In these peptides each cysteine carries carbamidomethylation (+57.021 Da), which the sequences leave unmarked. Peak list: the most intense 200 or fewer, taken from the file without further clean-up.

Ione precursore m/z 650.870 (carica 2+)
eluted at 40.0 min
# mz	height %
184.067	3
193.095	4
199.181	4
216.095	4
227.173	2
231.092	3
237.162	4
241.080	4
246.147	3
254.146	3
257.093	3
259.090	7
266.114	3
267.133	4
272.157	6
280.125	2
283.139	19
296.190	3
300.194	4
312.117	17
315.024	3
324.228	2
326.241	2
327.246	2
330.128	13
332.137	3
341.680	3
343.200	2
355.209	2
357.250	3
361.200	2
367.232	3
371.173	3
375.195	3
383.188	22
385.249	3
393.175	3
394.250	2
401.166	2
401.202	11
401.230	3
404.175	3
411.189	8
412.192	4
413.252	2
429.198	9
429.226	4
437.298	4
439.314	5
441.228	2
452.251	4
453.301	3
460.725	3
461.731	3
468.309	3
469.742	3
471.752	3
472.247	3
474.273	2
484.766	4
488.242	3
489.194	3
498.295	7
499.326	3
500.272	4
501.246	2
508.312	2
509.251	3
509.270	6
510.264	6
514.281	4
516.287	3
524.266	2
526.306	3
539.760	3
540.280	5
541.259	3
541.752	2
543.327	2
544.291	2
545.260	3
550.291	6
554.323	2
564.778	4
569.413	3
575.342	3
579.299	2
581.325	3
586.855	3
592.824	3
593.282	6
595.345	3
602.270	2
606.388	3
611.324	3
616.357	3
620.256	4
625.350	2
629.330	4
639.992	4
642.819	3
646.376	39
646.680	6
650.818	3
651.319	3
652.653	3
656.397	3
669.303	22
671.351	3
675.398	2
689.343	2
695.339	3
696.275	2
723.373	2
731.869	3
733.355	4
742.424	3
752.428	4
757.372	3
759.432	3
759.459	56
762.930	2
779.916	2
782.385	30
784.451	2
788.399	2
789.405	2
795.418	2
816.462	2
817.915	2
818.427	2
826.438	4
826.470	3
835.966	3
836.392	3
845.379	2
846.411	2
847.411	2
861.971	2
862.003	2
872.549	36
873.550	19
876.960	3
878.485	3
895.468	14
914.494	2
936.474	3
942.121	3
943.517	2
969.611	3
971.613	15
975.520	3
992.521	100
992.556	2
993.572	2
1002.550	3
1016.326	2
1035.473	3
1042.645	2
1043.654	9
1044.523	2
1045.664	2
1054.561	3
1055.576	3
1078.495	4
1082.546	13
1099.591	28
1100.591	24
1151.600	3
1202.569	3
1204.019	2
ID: EEAVILASIVEK
Confidence: firm, 99%
Theoretical neutral mass: 1299.7286 Da
Share of listed intensity explained: 27%
Bonds covered: 6 of 11
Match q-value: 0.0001
Protein's organism: Caulobacter vibrioides
Precursor neutral mass: 1299.725 Da
Stretches of unproven order: S8-K12
Marked peaks: 575.342: y5, 646.376: y6, 759.459: y7, 872.549: y8, 971.613: y9, 1042.645: y10, 259.090: b2, 330.128: b3, 429.198: b4, 742.424: y7-NH3, 241.080: b2-H2O, 312.117: b3-H2O, 411.189: b4-H2O, 524.266: b5-H2O, 795.418: b8-H2O, 401.202: a4, 300.194: internal-SIV, 326.241: internal-VIL, 412.192: b4-H2O isotope, 873.550: y8 isotope

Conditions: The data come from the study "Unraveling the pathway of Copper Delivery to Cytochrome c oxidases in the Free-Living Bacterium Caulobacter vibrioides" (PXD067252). The origin of the sample is Caulobacter vibrioides NA1000. Experimental condition: strain: NA1000; material: whole cells. The peptides come from proteins digested with trypsin. Acquisition instrument: timsTOF Pro.